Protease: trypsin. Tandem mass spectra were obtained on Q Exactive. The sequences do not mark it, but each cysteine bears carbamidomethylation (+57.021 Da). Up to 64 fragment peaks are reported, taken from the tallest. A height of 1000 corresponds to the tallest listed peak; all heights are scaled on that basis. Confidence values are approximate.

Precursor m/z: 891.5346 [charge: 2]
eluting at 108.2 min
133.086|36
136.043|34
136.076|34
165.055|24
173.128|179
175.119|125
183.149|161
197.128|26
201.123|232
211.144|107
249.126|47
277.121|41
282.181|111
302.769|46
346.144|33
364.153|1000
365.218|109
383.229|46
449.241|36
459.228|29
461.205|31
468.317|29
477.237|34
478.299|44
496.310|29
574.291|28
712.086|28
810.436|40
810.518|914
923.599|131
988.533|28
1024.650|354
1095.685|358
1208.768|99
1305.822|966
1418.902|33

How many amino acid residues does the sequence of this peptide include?
A total of 17 residues.

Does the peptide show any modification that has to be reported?
Yes, modified as follows: dioxidation on M3.

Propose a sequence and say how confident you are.
SLM[Dioxidation]LPIATLPAAGLLLR
Confidence: 90%

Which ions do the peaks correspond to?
{"b_3": 364.15, "y_13": 1305.82, "y_8": 810.52, "y_11": 1095.69, "y_10": 1024.65, "b_2": 201.12, "a_2": 173.13, "int(LP-CO)": 183.15, "y_9": 923.60, "y_1": 175.12, "int(PIA)": 282.18, "int(LP)": 211.14, "y_12": 1208.77, "int(LM[Dioxidation]-CO)": 249.13, "int(PIAT)": 383.23, "int(LM[Dioxidation])": 277.12, "a_4": 449.24, "b_4": 477.24, "b_3-H2O": 346.14, "y_14": 1418.90, "int(PIATL)": 496.31, "b_4-H2O": 459.23, "b_5": 574.29}

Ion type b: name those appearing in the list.
b2, b3, b4 and b5.